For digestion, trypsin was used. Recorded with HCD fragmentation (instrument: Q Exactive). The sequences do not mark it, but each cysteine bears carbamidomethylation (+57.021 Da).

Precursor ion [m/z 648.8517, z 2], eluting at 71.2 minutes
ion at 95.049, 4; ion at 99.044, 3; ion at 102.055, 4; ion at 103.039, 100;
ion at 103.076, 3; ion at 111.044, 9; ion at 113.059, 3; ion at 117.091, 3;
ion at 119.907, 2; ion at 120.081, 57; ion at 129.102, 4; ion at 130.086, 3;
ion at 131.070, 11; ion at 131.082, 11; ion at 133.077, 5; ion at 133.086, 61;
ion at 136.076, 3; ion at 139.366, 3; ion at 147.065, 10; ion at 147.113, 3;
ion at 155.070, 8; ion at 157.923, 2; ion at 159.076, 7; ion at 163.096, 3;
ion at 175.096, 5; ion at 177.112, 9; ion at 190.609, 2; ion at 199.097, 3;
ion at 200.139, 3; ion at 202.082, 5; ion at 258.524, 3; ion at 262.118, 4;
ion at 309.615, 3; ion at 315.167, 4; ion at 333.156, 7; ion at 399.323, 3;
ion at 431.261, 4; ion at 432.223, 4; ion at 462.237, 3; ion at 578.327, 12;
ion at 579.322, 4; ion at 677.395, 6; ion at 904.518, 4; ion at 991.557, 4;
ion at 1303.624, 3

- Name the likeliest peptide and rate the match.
  SAFSNLVFNAVK 99%

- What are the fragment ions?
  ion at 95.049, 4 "none"; ion at 99.044, 3 "none"; ion at 102.055, 4 "none"; ion at 103.039, 100 "none";
ion at 103.076, 3 "none"; ion at 111.044, 9 "none"; ion at 113.059, 3 "none"; ion at 117.091, 3 "none";
ion at 119.907, 2 "none"; ion at 120.081, 57 "imm. F"; ion at 129.102, 4 "y1-H2O+"; ion at 130.086, 3 "y1-NH3+";
ion at 131.070, 11 "none"; ion at 131.082, 11 "a2+"; ion at 133.077, 5 "none"; ion at 133.086, 61 "none";
ion at 136.076, 3 "none"; ion at 139.366, 3 "none"; ion at 147.065, 10 "none"; ion at 147.113, 3 "y1+";
ion at 155.070, 8 "none"; ion at 157.923, 2 "none"; ion at 159.076, 7 "b2+"; ion at 163.096, 3 "none";
ion at 175.096, 5 "none"; ion at 177.112, 9 "none"; ion at 190.609, 2 "none"; ion at 199.097, 3 "none";
ion at 200.139, 3 "none"; ion at 202.082, 5 "none"; ion at 258.524, 3 "none"; ion at 262.118, 4 "none";
ion at 309.615, 3 "none"; ion at 315.167, 4 "internal SNL"; ion at 333.156, 7 "internal FNA"; ion at 399.323, 3 "none";
ion at 431.261, 4 "y4+"; ion at 432.223, 4 "internal VFNA"; ion at 462.237, 3 "none"; ion at 578.327, 12 "y5+";
ion at 579.322, 4 "none"; ion at 677.395, 6 "y6+"; ion at 904.518, 4 "y8+"; ion at 991.557, 4 "y9+";
ion at 1303.624, 3 "none"